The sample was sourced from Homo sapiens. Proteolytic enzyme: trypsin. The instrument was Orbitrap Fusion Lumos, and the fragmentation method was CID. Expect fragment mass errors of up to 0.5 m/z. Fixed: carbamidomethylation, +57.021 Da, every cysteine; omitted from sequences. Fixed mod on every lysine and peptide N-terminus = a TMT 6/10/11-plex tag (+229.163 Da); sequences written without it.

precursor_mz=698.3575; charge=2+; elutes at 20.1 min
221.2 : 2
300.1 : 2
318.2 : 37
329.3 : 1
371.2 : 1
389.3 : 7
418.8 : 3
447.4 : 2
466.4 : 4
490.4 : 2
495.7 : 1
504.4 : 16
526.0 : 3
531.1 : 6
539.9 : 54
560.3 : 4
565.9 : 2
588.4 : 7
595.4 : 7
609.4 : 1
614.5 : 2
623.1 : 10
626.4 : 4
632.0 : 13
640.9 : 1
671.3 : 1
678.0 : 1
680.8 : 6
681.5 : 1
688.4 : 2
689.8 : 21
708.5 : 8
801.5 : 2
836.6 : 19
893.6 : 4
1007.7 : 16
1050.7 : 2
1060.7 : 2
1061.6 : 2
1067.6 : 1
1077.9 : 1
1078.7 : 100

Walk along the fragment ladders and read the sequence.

The precursor ion at m/z 698.3575 carries charge 2+, so its neutral mass is 1394.700 Da.

y ladder as read from the C-terminus, with water plus a proton (19.018) as the base:
y2 221.2: +202.2 = a gap consistent with A + M, or D + S, or T + T
y3 318.2: +97.0 = P
y4 389.3: +71.1 = A
y6 560.3: +171.0 = a gap consistent with G + N
y7 688.4: +128.1 = Q
Between the last y ion and the whole peptide (MH+): 707.3 = an unassigned stretch

Start at 1.007 (a proton) and follow the b series from the N-terminus:
b2 466.4: +465.4 = a gap consistent with H + V, after taking off the terminal +229.16
b3 595.4: +129.0 = E
b4 708.5: +113.1 = L/I
b5 836.6: +128.1 = Q
b6 893.6: +57.0 = G
b7 1007.7: +114.1 = N
b8 1078.7: +71.0 = A
Step from the final b ion to the whole peptide (MH+ - H2O): 299.0 = a gap consistent with L/I + W

So far the sequence reads <465.4>ELQGNAP<202.2>, with masses in place of the unread parts. L stands for leucine or isoleucine, which have the same mass.

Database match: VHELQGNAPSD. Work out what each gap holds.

Gap 465.4 -> [TMT6plex]-VH (465.290)
Gap 202.2 -> SD (202.059)
The whole peptide comes to 1394.699 Da, against 1394.700 measured.

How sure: 0.99
Fragment matches: y2 at 221.2 | y3-18 at 300.1 | y3 at 318.2 | y4 at 389.3 | b5^2 at 418.8 | b6^2 at 447.4 | b2 at 466.4 | b7^2 at 504.4 | b8^2 at 539.9 | y6 at 560.3 | b9^2 at 588.4 | b3 at 595.4 | b10-18^2 at 623.1 | b10^2 at 632.0 | y7 at 688.4 | b4 at 708.5 | b5 at 836.6 | b6 at 893.6 | b7 at 1007.7 | b8-18 at 1060.7 | b8 at 1078.7